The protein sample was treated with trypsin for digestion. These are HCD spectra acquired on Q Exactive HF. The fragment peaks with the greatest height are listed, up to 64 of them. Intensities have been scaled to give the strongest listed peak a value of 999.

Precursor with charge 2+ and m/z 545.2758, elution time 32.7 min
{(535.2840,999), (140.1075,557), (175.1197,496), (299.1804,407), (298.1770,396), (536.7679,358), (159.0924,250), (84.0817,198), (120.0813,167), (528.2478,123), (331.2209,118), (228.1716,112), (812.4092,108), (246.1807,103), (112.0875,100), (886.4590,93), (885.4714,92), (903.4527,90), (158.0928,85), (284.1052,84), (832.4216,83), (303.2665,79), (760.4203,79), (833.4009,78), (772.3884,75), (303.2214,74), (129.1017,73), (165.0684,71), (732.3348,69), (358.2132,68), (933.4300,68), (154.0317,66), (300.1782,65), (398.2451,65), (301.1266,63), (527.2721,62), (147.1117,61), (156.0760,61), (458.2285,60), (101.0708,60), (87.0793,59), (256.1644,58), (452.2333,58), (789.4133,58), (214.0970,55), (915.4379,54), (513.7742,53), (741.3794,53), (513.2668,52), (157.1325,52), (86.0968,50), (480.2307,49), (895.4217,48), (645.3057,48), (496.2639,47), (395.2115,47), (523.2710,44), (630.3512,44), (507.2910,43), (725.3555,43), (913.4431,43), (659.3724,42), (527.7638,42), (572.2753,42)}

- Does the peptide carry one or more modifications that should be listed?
  No modifications to list.

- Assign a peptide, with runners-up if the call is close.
  WNSIEERR
Posterior probability: 90%

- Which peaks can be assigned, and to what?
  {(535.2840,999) none, (140.1075,557) none, (175.1197,496) y1, (299.1804,407) none, (298.1770,396) none, (536.7679,358) precursor-NH3²⁺, (159.0924,250) imm. W, (84.0817,198) none, (120.0813,167) none, (528.2478,123) none, (331.2209,118) y2, (228.1716,112) none, (812.4092,108) none, (246.1807,103) none, (112.0875,100) imm. R-NH3, (886.4590,93) none, (885.4714,92) y7-H2O, (903.4527,90) y7, (158.0928,85) y1-NH3, (284.1052,84) b2-NH3, (832.4216,83) none, (303.2665,79) none, (760.4203,79) none, (833.4009,78) none, (772.3884,75) y6-NH3, (303.2214,74) none, (129.1017,73) none, (165.0684,71) none, (732.3348,69) none, (358.2132,68) none, (933.4300,68) none, (154.0317,66) none, (300.1782,65) none, (398.2451,65) none, (301.1266,63) b2, (527.2721,62) none, (147.1117,61) none, (156.0760,61) none, (458.2285,60) b7²⁺, (101.0708,60) none, (87.0793,59) none, (256.1644,58) none, (452.2333,58) y7²⁺, (789.4133,58) y6, (214.0970,55) none, (915.4379,54) b7, (513.7742,53) none, (741.3794,53) none, (513.2668,52) none, (157.1325,52) none, (86.0968,50) imm. L/I, (480.2307,49) none, (895.4217,48) none, (645.3057,48) none, (496.2639,47) none, (395.2115,47) y6²⁺, (523.2710,44) none, (630.3512,44) none, (507.2910,43) none, (725.3555,43) none, (913.4431,43) none, (659.3724,42) none, (527.7638,42) none, (572.2753,42) y4-NH3}